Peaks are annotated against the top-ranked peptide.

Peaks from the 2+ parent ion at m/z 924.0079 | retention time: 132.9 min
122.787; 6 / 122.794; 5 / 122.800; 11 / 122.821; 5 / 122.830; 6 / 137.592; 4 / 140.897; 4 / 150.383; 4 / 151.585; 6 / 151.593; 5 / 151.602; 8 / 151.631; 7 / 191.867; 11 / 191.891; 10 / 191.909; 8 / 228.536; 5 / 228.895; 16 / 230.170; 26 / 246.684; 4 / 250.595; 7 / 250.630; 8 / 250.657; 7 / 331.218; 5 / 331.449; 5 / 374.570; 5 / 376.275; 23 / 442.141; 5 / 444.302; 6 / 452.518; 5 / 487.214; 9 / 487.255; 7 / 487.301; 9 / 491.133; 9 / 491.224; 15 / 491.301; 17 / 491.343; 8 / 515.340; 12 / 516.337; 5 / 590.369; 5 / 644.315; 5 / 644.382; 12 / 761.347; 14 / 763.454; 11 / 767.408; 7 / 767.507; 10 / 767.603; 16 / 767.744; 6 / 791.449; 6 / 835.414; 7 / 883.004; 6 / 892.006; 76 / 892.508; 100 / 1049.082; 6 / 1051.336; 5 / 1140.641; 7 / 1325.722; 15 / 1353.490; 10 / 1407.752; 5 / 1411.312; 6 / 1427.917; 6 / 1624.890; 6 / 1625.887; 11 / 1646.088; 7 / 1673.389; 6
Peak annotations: 376.28 y1, 491.30 y2, 590.37 y3, 331.22 b1, 444.30 b2, 515.34 b3, 644.38 b4, 791.45 b5, 763.45 a5, 892.01 prec-64^2, 230.17 intact tag, 892.51 prec-64^2 iso1
Matches:
#1 [TMT6plex]-TLAEFM[Oxidation]TFAVDK[TMT6plex]: 0.99
Molecular formula: C79[13C]8H137N15[15N]2O24S; Calculated monoisotopic mass: 1845.9952 Da; Share of listed intensity explained: 44%; Bonds covered: 8 of 11; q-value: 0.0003; Source protein: dTDP-4-dehydrorhamnose reductase (rmlD, Q58Z15); Position in protein: 189-200; Neutral mass: 1846.001 Da; Residues the ladder does not order: M6-A9

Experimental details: Sample organism: Lacticaseibacillus rhamnosus. Vesicles lysed in 8 M urea, reduced with DTT, alkylated with iodoacetamide, trypsin digested, C18 desalted, TMT 6-plex labelled and pooled; nano-LC on PepMap C18 50 cm, 180 min gradient, Orbitrap Exploris 480. Sample conditions: strain: BS-Pro-8 (KCTC 15876BP); material: bacterial vesicles (extracellular vesicles and cell-derived vesicles, pooled); method: TMT 6-plex, nano-LC C18, Orbitrap Exploris 480; tmt channels: extracellular vesicles and cell-derived vesicles. Peptides were produced with trypsin as the protease. Acquired with HCD fragmentation.